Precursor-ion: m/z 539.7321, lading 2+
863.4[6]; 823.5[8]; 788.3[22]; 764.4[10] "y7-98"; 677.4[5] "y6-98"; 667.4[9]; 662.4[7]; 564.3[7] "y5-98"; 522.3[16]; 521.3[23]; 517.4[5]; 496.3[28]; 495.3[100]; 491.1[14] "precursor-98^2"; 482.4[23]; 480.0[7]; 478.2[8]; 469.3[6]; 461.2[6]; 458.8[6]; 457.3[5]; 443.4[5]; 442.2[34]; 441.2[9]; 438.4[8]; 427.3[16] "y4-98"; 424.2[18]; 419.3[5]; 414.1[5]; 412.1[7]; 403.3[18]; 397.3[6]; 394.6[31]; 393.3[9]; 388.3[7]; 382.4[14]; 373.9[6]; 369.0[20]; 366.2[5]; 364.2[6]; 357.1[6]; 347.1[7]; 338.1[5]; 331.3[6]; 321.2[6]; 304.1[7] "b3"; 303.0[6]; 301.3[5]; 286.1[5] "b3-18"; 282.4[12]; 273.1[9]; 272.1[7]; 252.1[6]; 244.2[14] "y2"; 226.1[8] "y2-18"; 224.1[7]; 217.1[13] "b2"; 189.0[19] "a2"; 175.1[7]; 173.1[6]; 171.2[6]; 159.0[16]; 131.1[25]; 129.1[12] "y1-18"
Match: SESIHNS[+79.9663]PK (prob. 99%)
Calculated monoisotopic mass: 1077.4492 Da | Mass error: +0.4 ppm | Explained intensity: 17% | Backbone bonds with an ion: 3 of 8 | Residues whose order the peaks leave open: S1-E2, I4-S7, P8-K9

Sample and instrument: Biological source: Mus musculus. Which instrument? Orbitrap Fusion Lumos. Fragment m/z values are accurate only to about 0.5.